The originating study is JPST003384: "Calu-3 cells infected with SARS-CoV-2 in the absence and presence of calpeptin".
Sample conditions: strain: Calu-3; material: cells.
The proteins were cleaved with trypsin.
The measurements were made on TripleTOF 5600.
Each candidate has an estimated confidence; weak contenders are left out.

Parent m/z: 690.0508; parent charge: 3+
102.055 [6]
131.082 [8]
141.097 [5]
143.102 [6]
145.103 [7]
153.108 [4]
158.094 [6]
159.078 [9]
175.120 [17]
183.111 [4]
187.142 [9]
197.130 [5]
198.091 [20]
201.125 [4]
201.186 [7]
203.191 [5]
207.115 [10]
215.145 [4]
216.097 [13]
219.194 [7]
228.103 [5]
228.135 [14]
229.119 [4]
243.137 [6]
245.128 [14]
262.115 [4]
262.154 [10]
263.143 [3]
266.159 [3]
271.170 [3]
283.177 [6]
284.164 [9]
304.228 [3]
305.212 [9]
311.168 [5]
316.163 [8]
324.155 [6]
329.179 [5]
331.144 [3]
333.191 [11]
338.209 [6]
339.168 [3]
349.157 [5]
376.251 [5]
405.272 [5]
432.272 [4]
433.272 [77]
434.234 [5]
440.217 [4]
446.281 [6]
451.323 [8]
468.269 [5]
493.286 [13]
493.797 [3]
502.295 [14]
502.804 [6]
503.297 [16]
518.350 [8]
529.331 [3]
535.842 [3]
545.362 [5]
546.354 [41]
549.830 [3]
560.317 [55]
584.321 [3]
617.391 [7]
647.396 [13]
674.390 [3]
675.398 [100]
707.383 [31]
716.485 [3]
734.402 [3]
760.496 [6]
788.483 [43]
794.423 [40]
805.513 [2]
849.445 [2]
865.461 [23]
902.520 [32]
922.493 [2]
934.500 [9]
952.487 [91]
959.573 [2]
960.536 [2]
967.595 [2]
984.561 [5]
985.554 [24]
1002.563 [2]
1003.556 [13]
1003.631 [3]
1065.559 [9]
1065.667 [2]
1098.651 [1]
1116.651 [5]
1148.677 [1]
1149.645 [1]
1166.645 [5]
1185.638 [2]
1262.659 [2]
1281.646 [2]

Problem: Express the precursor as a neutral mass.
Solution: The expression (m/z − 1.00728) × 3 evaluates to 2067.131 Da.

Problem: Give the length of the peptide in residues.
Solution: 17 residues.

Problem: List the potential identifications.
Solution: [iTRAQ8plex]-QIEINTISASFGGLASR [99%]

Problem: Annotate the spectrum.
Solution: {"immonium E": 102.06, "int(SA-CO)": 131.08, "y_1-NH3": 158.09, "int(SA)": 159.08, "y_1": 175.12, "int(IS-H2O)": 183.11, "int(IS)": 201.13, "int(NT)": 216.10, "int(IN)": 228.14, "y_2-NH3": 245.13, "y_2": 262.15, "intact tag": 305.21, "y_3-NH3": 316.16, "y_3": 333.19, "a_1": 405.27, "b_1": 433.27, "y_5": 503.30, "b_2-NH3": 529.33, "b_2": 546.35, "y_6": 560.32, "a_3": 647.40, "b_3": 675.40, "y_7": 707.38, "b_4": 788.48, "y_8": 794.42, "y_9": 865.46, "b_5": 902.52, "y_10": 952.49, "b_6-H2O": 985.55, "b_6": 1003.56, "y_11": 1065.56, "b_7-H2O": 1098.65, "b_7": 1116.65, "y_13-H2O": 1262.66}

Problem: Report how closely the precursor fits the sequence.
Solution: theoretical_mz=690.0495; error=+1.9 ppm.